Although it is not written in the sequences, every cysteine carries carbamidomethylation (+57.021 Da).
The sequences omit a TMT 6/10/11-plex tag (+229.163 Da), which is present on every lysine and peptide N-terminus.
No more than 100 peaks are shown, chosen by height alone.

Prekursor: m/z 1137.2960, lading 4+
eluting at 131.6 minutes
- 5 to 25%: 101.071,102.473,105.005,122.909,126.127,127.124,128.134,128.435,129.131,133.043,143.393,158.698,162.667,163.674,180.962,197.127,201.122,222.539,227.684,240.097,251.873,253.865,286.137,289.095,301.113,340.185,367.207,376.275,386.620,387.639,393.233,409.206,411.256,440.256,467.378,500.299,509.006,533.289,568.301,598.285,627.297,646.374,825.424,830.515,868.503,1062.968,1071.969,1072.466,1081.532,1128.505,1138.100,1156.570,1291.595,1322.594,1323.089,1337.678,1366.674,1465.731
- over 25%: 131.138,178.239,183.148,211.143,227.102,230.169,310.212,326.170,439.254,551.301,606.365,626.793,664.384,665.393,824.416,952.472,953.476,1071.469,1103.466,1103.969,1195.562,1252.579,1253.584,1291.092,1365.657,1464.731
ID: YASICQQN[Deamidated]GLVPIVEPEVLPDGDHDM[Oxidation]EHCQYVTEK (likely) / YASICQQ[Deamidated]NGLVPIVEPEVLPDGDHDM[Oxidation]EHCQYVTEK (unlikely)
Source protein: Fructose-bisphosphate aldolase (ALDOB, A0ABI7WN22)
Position in protein: 202-236
Protein's organism: Felis catus
Matched peaks (first sequence):
m/z 376.275: y1
m/z 606.365: y3
m/z 868.503: y5
m/z 1103.466: y16++
m/z 1322.594: y20++
m/z 393.233: b1
m/z 551.301: b3
m/z 664.384: b4
m/z 824.416: b5
m/z 952.472: b6
m/z 1195.562: b8
m/z 1252.579: b9
m/z 1365.657: b10
m/z 1464.731: b11
m/z 1071.469: y16-CH4SO++
m/z 533.289: b3-H2O
m/z 646.374: b4-H2O
m/z 183.148: internal PI-CO
m/z 197.127: internal VP
m/z 201.122: internal SI
m/z 211.143: internal PI
m/z 227.102: internal EP
m/z 286.137: internal N[Deamidated]GL
m/z 289.095: internal CQ
m/z 301.113: internal QN[Deamidated]G
m/z 310.212: internal LVP
m/z 326.170: internal VEP
m/z 439.254: internal PIVE
m/z 101.071: imm. Q
m/z 133.043: imm. C(cam)
m/z 230.169: whole tag
m/z 126.127: reporter ion
m/z 127.124: reporter ion
m/z 128.134: reporter ion
m/z 129.131: reporter ion
m/z 131.138: reporter ion
m/z 440.256: internal PIVE M+1
m/z 665.393: b4 M+1
m/z 825.424: b5 M+1
m/z 953.476: b6 M+1
m/z 1071.969: y16-CH4SO++ M+1
m/z 1072.466: y16-CH4SO++ M+2
m/z 1103.969: y16++ M+1
m/z 1253.584: b9 M+1
m/z 1323.089: y20++ M+1
m/z 1465.731: b11 M+1

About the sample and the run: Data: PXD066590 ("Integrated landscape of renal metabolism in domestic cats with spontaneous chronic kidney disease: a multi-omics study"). The sample material stems from Felis catus. Experimental condition: material: kidney cortex. The protease used was trypsin. Instrument | Orbitrap Fusion Lumos.